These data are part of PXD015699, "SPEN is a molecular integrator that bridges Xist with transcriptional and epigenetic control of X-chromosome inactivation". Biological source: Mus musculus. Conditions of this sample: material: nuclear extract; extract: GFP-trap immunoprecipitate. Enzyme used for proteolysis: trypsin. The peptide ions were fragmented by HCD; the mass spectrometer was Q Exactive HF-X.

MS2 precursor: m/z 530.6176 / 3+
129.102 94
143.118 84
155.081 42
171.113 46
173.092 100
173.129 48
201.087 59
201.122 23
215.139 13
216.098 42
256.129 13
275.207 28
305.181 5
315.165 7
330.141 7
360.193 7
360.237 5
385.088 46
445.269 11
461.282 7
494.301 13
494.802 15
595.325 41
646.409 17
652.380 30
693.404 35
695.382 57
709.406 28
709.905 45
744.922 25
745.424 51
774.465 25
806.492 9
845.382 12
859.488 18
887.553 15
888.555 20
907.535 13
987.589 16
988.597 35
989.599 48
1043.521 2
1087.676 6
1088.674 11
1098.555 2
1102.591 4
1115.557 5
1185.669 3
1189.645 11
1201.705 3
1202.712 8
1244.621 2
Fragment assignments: 275.207: y2 +KK | 859.488: y7 | 987.589: y8 +K | 494.301: y8++ | 1189.645: y10 +SD | 595.325: y10++ | 695.382: y12++ +SL | 201.087: b2 +AE | 129.102: y1-H2O | 173.092: a2 | 494.802: y8++ isotope
Interpretation: AESLSDKLNDLEKK [strong]
PTMs: none
Molecular formula: C67H116N18O26
Precursor error: +0.1 ppm
Backbone bonds with an ion: 5 of 13
Protein match: Citron Rho-interacting kinase (Cit, P49025)
Protein positions: 1155-1168
Order not fixed by the main ion series: A1-E2, S3-L4, S5-D6, L8-E12